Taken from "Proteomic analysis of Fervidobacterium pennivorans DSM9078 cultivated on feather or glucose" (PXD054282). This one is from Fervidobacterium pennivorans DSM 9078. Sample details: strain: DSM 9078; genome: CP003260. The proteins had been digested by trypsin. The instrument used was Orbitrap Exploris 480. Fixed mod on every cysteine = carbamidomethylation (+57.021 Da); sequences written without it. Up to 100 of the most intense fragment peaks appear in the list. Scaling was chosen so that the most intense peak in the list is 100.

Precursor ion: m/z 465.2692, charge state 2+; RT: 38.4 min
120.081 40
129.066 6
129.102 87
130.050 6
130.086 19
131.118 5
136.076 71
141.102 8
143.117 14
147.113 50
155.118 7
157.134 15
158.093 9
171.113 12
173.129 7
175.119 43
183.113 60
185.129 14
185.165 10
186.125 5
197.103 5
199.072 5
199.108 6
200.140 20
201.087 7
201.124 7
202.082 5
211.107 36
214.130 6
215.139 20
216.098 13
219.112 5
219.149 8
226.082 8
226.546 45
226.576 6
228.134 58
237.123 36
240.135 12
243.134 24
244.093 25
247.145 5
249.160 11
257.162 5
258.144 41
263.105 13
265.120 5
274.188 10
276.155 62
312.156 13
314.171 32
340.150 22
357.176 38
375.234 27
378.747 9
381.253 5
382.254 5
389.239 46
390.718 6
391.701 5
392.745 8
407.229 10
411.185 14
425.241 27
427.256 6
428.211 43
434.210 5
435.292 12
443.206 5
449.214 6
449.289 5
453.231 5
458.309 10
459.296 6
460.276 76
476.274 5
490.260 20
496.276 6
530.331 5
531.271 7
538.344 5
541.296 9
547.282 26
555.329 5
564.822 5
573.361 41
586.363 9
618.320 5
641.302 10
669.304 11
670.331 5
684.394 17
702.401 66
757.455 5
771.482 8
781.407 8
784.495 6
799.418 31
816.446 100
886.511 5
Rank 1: LNELAIEK
Confidence: 0.99
Runners-up: none in contention
Bond coverage: 7 of 7
Protein: Cobalamin binding protein (Ferpe_1994, H9UEU9)
Protein positions: 673-680
Taxon: Fervidobacterium pennivorans
Observed mass: 928.524 Da
Peak annotations:
mz,ion
147.113,y1
276.155,y2
389.239,y3
460.276,y4
573.361,y5
702.401,y6
816.446,y7
228.134,b2
357.176,b3
541.296,b5
129.102,y1-H2O
130.086,y1-NH3
258.144,y2-H2O
684.394,y6-H2O
799.418,y7-NH3
211.107,b2-NH3
340.150,b3-NH3
453.231,b4-NH3
200.140,a2
314.171,internal-ELA
427.256,internal-ELAI
428.211,internal-NELA